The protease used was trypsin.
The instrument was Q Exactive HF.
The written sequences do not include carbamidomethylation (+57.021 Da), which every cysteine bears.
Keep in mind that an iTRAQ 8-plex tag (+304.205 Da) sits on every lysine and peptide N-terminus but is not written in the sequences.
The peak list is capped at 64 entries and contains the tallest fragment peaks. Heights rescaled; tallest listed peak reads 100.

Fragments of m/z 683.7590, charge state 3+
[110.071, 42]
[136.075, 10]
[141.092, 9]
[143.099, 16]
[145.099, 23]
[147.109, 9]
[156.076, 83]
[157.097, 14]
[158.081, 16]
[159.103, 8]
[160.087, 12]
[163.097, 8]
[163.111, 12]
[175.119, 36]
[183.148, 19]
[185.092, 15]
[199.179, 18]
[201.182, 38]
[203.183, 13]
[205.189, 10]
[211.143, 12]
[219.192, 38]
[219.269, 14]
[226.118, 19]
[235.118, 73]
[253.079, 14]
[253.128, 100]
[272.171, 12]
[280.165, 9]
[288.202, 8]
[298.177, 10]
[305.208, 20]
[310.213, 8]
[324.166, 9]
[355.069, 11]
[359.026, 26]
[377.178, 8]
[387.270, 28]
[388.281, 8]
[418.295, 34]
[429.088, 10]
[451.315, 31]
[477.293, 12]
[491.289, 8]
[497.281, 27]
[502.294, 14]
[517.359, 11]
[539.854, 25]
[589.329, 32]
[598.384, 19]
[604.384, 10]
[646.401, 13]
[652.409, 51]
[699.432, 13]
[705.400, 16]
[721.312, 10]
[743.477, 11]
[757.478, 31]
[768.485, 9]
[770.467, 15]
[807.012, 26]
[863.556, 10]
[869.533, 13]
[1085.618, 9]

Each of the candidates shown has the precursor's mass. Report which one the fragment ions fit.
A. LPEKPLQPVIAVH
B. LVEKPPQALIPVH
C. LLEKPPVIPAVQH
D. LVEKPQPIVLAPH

Answer: D, LVEKPQPIVLAPH.

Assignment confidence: 99%
Ion assignments: y(1) 156.08 | y(2) 253.13 | y(3) 324.17 | b(1) 418.30 | b(2) 517.36 | b(3) 646.40 | b(4)^2+ 539.85 | b(6)^2+ 652.41 | b(8)^2+ 757.48 | b(9)^2+ 807.01 | b(10)^2+ 863.56 | y(2)-H2O 235.12 | int. PIV 310.21 | immonium H 110.07